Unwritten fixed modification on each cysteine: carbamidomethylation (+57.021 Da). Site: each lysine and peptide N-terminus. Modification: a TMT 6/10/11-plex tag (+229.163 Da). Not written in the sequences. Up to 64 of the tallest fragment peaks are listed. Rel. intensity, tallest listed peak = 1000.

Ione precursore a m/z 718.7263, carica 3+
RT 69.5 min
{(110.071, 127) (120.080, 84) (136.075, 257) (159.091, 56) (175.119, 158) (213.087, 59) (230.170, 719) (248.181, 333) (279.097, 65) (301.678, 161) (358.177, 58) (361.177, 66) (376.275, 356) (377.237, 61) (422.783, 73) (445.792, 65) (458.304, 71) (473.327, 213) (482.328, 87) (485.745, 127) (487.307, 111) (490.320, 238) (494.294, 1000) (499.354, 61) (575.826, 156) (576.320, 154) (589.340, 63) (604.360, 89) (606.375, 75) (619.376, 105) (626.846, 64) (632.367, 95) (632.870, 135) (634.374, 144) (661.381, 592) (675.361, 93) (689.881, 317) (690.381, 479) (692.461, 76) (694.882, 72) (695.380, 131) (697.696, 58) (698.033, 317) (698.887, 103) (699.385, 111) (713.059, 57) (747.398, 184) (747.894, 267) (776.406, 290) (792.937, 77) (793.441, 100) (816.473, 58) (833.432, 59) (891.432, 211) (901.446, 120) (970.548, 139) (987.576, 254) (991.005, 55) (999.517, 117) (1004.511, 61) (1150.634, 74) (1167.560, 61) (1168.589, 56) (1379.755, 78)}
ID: LRPIYDYLDN(+0.98)GNNK (confident, 99%)
Calculated mass: 2153.1523 Da | Precursor mass error: +2.2 ppm | Matched intensity: 60% | Observed mass: 2153.157 Da | Residues whose order the peaks leave open: L1-R2, P3-D6
Marked peaks:
{(110.071, 127)[n/a] (120.080, 84)[n/a] (136.075, 257)[imm. Y] (159.091, 56)[n/a] (175.119, 158)[n/a] (213.087, 59)[n/a] (230.170, 719)[whole tag] (248.181, 333)[n/a] (279.097, 65)[internal YD] (301.678, 161)[n/a] (358.177, 58)[n/a] (361.177, 66)[n/a] (376.275, 356)[y1] (377.237, 61)[n/a] (422.783, 73)[n/a] (445.792, 65)[n/a] (458.304, 71)[n/a] (473.327, 213)[n/a] (482.328, 87)[b2-17] (485.745, 127)[n/a] (487.307, 111)[n/a] (490.320, 238)[y2] (494.294, 1000)[b6^2+] (499.354, 61)[b2] (575.826, 156)[b7^2+] (576.320, 154)[n/a] (589.340, 63)[n/a] (604.360, 89)[y3] (606.375, 75)[n/a] (619.376, 105)[n/a] (626.846, 64)[n/a] (632.367, 95)[b8^2+] (632.870, 135)[b8^2+ isotope] (634.374, 144)[n/a] (661.381, 592)[y4] (675.361, 93)[n/a] (689.881, 317)[b9^2+] (690.381, 479)[b9^2+ isotope] (692.461, 76)[b4-17] (694.882, 72)[n/a] (695.380, 131)[n/a] (697.696, 58)[n/a] (698.033, 317)[n/a] (698.887, 103)[n/a] (699.385, 111)[n/a] (713.059, 57)[n/a] (747.398, 184)[b10^2+] (747.894, 267)[b10^2+ isotope] (776.406, 290)[y5] (792.937, 77)[n/a] (793.441, 100)[n/a] (816.473, 58)[n/a] (833.432, 59)[n/a] (891.432, 211)[y6] (901.446, 120)[n/a] (970.548, 139)[b6-17] (987.576, 254)[b6] (991.005, 55)[n/a] (999.517, 117)[n/a] (1004.511, 61)[y7] (1150.634, 74)[b7] (1167.560, 61)[n/a] (1168.589, 56)[n/a] (1379.755, 78)[n/a]}

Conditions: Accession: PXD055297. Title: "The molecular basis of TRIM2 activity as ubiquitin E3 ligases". Organisms in this study: Homo sapiens and Mus musculus. The sample was digested using trypsin. Fragmentation | HCD.